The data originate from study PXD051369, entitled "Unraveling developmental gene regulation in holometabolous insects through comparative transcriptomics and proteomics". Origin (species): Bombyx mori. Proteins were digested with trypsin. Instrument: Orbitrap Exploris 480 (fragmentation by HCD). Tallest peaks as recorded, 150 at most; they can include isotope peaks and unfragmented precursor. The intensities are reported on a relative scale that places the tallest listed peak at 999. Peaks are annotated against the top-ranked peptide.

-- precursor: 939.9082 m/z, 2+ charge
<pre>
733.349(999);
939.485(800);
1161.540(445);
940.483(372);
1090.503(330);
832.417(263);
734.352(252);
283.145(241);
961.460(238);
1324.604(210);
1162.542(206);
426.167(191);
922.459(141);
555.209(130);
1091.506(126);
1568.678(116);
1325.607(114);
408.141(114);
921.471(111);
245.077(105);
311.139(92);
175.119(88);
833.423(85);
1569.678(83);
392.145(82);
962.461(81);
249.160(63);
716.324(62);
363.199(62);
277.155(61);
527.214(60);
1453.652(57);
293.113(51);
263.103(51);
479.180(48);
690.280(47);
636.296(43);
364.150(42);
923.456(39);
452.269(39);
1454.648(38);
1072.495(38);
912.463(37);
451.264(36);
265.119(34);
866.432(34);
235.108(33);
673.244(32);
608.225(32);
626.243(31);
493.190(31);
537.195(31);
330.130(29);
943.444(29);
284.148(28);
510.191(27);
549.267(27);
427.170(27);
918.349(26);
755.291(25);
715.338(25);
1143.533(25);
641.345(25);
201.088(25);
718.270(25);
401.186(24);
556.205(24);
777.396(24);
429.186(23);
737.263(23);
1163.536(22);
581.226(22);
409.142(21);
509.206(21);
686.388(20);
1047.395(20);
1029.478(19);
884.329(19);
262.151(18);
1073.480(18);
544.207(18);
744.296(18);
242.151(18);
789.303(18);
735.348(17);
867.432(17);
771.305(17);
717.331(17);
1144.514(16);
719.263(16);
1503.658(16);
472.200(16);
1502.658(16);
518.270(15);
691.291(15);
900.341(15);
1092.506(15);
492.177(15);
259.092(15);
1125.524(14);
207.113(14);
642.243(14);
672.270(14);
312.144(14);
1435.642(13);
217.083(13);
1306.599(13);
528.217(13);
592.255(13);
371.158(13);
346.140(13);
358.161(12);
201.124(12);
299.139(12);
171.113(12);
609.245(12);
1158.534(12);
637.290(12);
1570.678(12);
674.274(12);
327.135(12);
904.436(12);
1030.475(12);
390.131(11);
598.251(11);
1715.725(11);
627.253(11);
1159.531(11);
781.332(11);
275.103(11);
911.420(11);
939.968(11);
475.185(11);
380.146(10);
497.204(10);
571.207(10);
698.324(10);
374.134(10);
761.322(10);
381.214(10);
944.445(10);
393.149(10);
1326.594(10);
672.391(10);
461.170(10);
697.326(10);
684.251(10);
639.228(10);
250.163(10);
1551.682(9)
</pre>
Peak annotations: y7+ 733.349, y11+ 1161.540, y10+ 1090.503, y8+ 832.417, y7+ M+1 734.352, a2+ 283.145, y9+ 961.460, y12+ 1324.604, y11+ M+1 1162.542, b3+ 426.167, b4+ 555.209, y10+ M+1 1091.506, y14+ 1568.678, y12+ M+1 1325.607, int. DEY 408.141, int. DE 245.077, b2+ 311.139, y1+ 175.119, y8+ M+1 833.423, y14+ M+1 1569.678, int. FDE 392.145, y9+ M+1 962.461, y7-NH3+ 716.324, y3+ 363.199, a4+ 527.214, y13+ 1453.652, int. EY 293.113, int. FD 263.103, int. DEYA 479.180, a5+ 690.280, y6+ 636.296, int. EYA 364.150, y13+ M+1 1454.648, y10-H2O+ 1072.495, int. EY-CO 265.119, int. YA 235.108, int. EYAE 493.190, b4-H2O+ 537.195, int. AEE 330.130, y9-H2O+ 943.444, a2+ M+1 284.148, y5+ 549.267, b3+ M+1 427.170, b7+ 918.349, y7-H2O+ 715.338, y11-H2O+ 1143.533, int. AE 201.088, b5+ 718.270, y11+ M+2 1163.536, int. DEY M+1 409.142, b8+ 1047.395, y2+ 262.151, y10-NH3+ 1073.480, b6+ 789.303, b6-H2O+ 771.305, y7-NH3+ M+1 717.331, y11-NH3+ 1144.514, b7-H2O+ 900.341, y10+ M+2 1092.506, int. EE 259.092, int. YA-CO 207.113, b2+ M+1 312.144, y13-H2O+ 1435.642, int. DE-CO 217.083, y12-H2O+ 1306.599, a4+ M+1 528.217, int. PSGE 371.158, int. EYA-H2O 346.140, int. EEV 358.161, y14+ M+2 1570.678, int. DEY-H2O 390.131, int. EY-H2O 275.103, int. FDE-H2O 374.134, y9-H2O+ M+1 944.445, int. FDE M+1 393.149
Assignment: YFDEYAEEVPSGETSR
Certainty: 0.99
Modified residues: none | Molecular formula: C82H115N19O32 | Error: +3.3 ppm | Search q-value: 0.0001 | Protein: omega-amidase (101736797, A0A8R2ASI7) | Position in protein: 71-86 | Neutral mass: 1877.802 Da | Order taken from the database: Y1-F2, G12-E13